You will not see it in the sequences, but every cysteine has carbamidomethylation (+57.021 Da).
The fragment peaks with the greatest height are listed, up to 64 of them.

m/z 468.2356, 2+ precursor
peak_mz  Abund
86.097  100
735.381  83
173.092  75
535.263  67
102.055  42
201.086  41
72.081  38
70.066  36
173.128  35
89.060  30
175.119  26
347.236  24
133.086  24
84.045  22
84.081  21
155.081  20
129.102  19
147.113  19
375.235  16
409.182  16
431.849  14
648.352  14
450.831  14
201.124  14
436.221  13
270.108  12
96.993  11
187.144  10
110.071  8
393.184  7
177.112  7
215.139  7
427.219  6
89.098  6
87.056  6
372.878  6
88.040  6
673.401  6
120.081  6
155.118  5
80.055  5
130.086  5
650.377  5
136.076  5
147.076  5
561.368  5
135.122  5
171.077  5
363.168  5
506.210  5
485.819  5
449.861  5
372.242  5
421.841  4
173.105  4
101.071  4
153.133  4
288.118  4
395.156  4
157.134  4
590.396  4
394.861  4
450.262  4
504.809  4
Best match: AESICSLR
ID confidence: 99%
Modifications: only the fixed ones | Molecular formula: C37H66N12O14S | Calculated mass: 934.4542 Da | Error: +2.6 ppm | Share of listed intensity explained: 53% | Bond coverage: 5 of 7 | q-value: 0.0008 | Protein's organism: Mus musculus | Precursor neutral mass: 934.457 Da | Order taken from the database: A1-E2, S6-L7
Matched peaks: 175.119 y1; 375.235 y3; 535.263 y4; 648.352 y5; 735.381 y6; 201.086 b2; 288.118 b3; 270.108 b3-H2O; 173.092 a2; 173.128 int SI-CO; 201.124 int SI; 84.045 imm. E-H2O; 86.097 imm. L/I; 102.055 imm. E

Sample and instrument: Sample species: Mus musculus. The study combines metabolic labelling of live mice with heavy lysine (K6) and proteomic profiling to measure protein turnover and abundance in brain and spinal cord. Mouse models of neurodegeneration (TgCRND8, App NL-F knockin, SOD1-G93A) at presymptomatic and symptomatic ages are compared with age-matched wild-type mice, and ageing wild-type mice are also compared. The proteins had been digested by trypsin. Note that the data were acquired on Q Exactive with HCD fragmentation.